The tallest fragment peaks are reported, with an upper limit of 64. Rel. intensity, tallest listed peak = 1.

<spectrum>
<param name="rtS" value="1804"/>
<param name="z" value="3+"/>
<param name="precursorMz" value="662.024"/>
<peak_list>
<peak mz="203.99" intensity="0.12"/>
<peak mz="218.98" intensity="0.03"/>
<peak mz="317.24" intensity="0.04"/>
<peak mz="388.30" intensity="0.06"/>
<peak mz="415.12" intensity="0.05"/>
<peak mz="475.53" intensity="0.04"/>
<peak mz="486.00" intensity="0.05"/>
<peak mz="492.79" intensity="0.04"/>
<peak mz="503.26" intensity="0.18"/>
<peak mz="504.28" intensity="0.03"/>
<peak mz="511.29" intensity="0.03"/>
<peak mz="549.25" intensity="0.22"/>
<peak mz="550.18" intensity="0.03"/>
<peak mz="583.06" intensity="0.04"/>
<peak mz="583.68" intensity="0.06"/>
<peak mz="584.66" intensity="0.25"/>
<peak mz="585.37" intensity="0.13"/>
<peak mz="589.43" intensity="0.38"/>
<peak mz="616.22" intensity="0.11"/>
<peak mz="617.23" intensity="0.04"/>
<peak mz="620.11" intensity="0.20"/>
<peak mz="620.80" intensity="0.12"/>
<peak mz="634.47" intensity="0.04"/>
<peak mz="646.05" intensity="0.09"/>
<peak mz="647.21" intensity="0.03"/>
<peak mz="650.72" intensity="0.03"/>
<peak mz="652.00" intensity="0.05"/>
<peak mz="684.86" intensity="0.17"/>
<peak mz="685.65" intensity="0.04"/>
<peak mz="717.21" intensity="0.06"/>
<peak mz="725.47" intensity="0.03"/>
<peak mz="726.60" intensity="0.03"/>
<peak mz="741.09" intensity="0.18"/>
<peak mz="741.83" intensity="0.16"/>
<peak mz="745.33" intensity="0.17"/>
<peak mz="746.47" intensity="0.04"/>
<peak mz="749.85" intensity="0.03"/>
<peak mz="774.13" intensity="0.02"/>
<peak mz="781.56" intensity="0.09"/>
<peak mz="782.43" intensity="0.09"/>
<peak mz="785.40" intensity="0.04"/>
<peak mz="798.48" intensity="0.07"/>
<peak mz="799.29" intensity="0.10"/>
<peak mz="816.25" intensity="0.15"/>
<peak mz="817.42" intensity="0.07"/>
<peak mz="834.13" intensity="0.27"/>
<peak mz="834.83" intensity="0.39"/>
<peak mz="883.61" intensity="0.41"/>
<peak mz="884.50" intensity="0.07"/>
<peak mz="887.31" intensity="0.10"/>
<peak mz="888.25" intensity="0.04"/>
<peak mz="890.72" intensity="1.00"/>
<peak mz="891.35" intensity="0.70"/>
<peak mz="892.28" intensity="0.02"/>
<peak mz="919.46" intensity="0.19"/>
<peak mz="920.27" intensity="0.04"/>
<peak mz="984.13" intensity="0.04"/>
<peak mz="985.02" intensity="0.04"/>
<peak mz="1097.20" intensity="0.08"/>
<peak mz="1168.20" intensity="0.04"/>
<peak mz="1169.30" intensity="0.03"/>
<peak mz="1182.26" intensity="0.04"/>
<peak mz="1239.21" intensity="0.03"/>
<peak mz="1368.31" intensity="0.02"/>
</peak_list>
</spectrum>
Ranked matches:
* FAPVAC(+57.02)AGPLLAAELDALGK, probability 99%
Mods: carbamidomethylation on C6 | Formula: C90H146N22O26S | Intensity explained: 59% | Bond coverage: 14 of 19 | Protein: Phosphoglycerate kinase (pgk, A0A7X2HLA2) | Measured neutral mass: 1983.050 Da | Residues the ladder does not order: F1-A2, P3-V4, P9-L10, D16-A17, G19-K20
Fragment matches: 203.99 is y2, 218.98 is b2, 317.24 is y3, 415.12 is b4, 492.79 is b10 2+, 503.26 is y5, 504.28 is y5 iso1, 549.25 is b11 2+, 584.66 is b12 2+, 616.22 is y6, 617.23 is y6 iso1, 620.11 is b13 2+, 634.47 is y13 2+, 646.05 is b6, 647.21 is b6 iso1, 684.86 is b14 2+, 717.21 is b7, 745.33 is y7, 746.47 is y7 iso1, 749.85 is y15 2+, 774.13 is b8, 785.40 is y16 2+, 799.29 is y8-NH3 or b16 2+, 816.25 is y8, 817.42 is y8 iso1, 834.83 is y17 2+ or b17 2+, 883.61 is y18 2+, 887.31 is y9, 888.25 is y9 iso1, 890.72 is b18 2+, 919.46 is b19 2+ or y19 2+

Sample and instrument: Cell pellets lysed in LDS buffer with bead-beating, short SDS-PAGE migration, in-gel trypsin digestion, nanoLC C18 gradient, LTQ-Orbitrap XL MS/MS. Digestion protease: trypsin. Expect fragment mass errors of up to 0.5 m/z.